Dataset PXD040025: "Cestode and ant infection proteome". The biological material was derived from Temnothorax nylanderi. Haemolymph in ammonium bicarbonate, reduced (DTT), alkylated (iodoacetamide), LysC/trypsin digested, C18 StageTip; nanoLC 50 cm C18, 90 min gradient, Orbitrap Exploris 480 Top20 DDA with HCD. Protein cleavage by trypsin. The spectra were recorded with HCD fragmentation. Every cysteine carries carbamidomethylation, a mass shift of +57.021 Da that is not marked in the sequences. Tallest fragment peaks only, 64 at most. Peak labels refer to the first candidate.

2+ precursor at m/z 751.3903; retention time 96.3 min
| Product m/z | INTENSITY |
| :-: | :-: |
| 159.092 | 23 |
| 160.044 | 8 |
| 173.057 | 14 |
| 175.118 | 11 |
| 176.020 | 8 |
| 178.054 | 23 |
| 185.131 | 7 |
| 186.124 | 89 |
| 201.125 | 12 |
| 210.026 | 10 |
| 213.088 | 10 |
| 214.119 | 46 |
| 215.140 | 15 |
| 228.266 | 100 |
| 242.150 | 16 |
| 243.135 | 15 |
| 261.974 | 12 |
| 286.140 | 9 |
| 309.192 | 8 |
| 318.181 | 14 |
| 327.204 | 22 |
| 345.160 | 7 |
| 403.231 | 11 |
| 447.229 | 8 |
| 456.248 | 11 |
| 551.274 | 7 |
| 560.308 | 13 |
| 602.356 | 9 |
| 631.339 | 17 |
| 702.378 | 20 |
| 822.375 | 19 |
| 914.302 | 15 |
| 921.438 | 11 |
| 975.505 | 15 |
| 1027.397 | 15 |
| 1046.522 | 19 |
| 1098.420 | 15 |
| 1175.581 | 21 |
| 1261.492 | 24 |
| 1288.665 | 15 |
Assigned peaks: [(318.181, "y3"), (447.229, "y4"), (560.308, "y5"), (631.339, "y6"), (702.378, "y7"), (975.505, "y9"), (1046.522, "y10"), (1175.581, "y11"), (1288.665, "y12"), (214.119, "b2"), (327.204, "b3"), (456.248, "b4"), (309.192, "b3-H2O"), (186.124, "a2"), (185.131, "internal LA"), (215.140, "internal LE-CO"), (243.135, "internal LE"), (345.160, "internal ACL")]
Assignment: NVLEACLAALENGK
Chance of being right: 0.99
Modifications: only the fixed ones | Monoisotopic mass: 1500.7606 Da | Share of listed intensity explained: 48% | Cleavages seen: 9 of 13 | Residues whose order the peaks leave open: N1-V2, C6-L7, N12-K14